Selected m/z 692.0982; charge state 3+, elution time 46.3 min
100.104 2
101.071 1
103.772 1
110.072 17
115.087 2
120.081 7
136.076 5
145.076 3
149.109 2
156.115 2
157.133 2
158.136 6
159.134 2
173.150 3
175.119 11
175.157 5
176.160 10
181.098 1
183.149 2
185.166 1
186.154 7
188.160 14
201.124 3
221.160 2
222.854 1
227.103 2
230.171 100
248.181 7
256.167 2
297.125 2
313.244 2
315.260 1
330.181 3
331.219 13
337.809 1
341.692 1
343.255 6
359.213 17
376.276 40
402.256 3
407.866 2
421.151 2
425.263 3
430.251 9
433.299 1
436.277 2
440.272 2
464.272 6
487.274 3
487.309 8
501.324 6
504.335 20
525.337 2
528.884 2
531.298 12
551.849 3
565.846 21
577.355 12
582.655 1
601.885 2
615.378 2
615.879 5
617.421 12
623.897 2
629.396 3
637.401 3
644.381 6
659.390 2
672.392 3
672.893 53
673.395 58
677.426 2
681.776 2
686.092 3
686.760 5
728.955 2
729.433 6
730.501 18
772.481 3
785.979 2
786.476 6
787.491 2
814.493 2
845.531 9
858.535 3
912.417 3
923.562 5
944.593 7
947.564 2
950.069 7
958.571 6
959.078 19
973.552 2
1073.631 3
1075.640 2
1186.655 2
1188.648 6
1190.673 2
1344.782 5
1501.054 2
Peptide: [TMT6plex]-EATLK[TMT6plex]EVDILQK[TMT6plex] (prob. 0.99)
Modifications: a TMT 6/10/11-plex tag on the N-terminus, a TMT 6/10/11-plex tag on K5 and a TMT 6/10/11-plex tag on K12; Formula: C85[13C]12H167N18[15N]3O27; Monoisotopic mass: 2073.2654 Da; Precursor mass error: +3.6 ppm; Share of listed intensity explained: 61%; Bonds covered: 11 of 11; Taxon: Mus musculus; Neutral mass: 2073.273 Da; Order not shown by the fragments: none
Assignments: y(1) +K[TMT6plex] = 376.28; y(2) +Q = 504.34; y(3) +L = 617.42; y(4) +I = 730.50; y(5) +D = 845.53; y(6) +V = 944.59; y(7) +E = 1073.63; y(11)++ = 858.54; b(1) +[TMT6plex]-E = 359.21; b(2) +A = 430.25; b(3) +T = 531.30; b(4) +L = 644.38; b(5)++ +K[TMT6plex] = 501.32; b(6)++ +E = 565.85; b(7)++ +V = 615.38; b(8) +D = 1344.78; b(8)++ = 672.89; b(9)++ +I = 729.43; b(10)++ +L = 785.98; y(2)-NH3 = 487.31; a(1) = 331.22; a(2) = 402.26; precursor-H2O+++ = 686.09; imm(Q) = 101.07; tag ion = 230.17; b(8)++ isotope = 673.40

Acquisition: The specimen is from Mus musculus. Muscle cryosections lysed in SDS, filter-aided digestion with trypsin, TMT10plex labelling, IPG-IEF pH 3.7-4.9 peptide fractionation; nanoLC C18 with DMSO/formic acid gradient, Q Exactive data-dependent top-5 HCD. Conditions of this sample: strain: C57BL/6 background; material: tibialis anterior muscle; health: mixed: healthy and Duchenne muscular dystrophy models; time: 80 weeks of age; multiplexed genotypes: wild type, mdx, mdx52 (3 mice each); fraction: IEF fraction 61. Digested with trypsin. The mass spectrometer used was Q Exactive, with HCD as the fragmentation method.